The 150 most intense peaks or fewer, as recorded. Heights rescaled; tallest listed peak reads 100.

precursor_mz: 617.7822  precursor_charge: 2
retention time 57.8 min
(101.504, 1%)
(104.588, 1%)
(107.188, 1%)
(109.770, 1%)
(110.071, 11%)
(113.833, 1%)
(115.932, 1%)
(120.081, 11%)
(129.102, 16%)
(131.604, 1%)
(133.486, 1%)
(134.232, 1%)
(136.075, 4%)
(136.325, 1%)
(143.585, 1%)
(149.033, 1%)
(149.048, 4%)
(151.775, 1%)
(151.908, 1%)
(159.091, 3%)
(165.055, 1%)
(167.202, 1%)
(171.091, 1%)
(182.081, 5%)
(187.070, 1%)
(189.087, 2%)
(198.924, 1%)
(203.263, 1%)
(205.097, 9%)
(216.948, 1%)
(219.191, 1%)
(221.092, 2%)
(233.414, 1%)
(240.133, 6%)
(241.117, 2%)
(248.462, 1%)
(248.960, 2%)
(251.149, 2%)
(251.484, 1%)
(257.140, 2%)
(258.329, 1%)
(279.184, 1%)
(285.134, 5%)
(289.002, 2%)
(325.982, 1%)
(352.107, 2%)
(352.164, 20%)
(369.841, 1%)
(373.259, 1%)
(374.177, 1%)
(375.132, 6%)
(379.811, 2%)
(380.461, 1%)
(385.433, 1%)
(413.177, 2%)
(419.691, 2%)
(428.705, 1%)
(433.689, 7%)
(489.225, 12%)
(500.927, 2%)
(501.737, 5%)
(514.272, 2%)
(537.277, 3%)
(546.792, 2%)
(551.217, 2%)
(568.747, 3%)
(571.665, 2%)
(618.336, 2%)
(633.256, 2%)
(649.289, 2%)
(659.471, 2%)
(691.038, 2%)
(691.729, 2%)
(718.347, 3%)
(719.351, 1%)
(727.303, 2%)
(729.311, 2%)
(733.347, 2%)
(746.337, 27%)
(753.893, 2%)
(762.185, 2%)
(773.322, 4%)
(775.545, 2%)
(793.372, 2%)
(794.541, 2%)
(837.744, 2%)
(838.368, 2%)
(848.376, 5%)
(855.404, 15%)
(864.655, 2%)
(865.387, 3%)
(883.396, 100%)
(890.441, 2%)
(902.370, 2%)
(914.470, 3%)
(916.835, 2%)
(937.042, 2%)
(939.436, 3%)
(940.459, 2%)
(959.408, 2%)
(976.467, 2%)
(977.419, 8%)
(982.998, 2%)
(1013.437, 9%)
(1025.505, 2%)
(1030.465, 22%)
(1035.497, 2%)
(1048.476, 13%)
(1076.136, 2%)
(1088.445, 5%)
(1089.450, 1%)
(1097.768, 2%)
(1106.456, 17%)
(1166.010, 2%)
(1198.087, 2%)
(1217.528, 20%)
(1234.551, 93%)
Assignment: KEEDMIHFW (secure)
Modifications: none
Matched intensity: 67%
Backbone bonds with an ion: 8 of 8
From protein: NMDA receptor synaptonuclear signaling and neuronal migration factor (NSMF, Q6X4W1)
Residues: 433-441
Peak annotations: 205.097 [y1], 352.164 [y2], 489.225 [y3], 733.347 [y5], 848.376 [y6], 977.419 [y7], 1106.456 [y8], 633.256 [b5], 746.337 [b6], 883.396 [b7], 1030.465 [b8], 959.408 [y7-H2O], 1088.445 [y8-H2O], 240.133 [b2-H2O], 241.117 [b2-NH3], 729.311 [b6-NH3], 865.387 [b7-H2O], 433.689 [b7-NH3++], 1013.437 [b8-NH3], 718.347 [a6], 855.404 [a7], 1234.551 [p], 251.149 [int. IH], 257.140 [int. HF-CO], 285.134 [int. HF], 110.071 [immonium H], 120.081 [immonium F], 159.091 [immonium W], 719.351 [a6 isotope], 1089.450 [y8-H2O isotope]

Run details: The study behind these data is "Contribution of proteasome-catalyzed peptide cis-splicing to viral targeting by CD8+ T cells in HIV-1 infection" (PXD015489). Sample organism: Homo sapiens. The study asks whether proteasome-catalyzed peptide cis-splicing generates HLA class I-bound HIV-1 epitopes on infected cells. HLA-I peptides were immunoprecipitated from HIV-1-infected and uninfected human cell lines (C8166 T cells and CD4.221 single HLA allele transfectants) and sequenced de novo by LC-MS/MS to find spliced viral peptides. The sample: strain: C8166; material: T cell line cells; treatment: HIV-1 IIIB infection; extract: HLA class I-bound peptides (W6/32 immunoprecipitation). Note that the peptides were measured with no protease digestion. Mass spectrometer used: Orbitrap Fusion Lumos.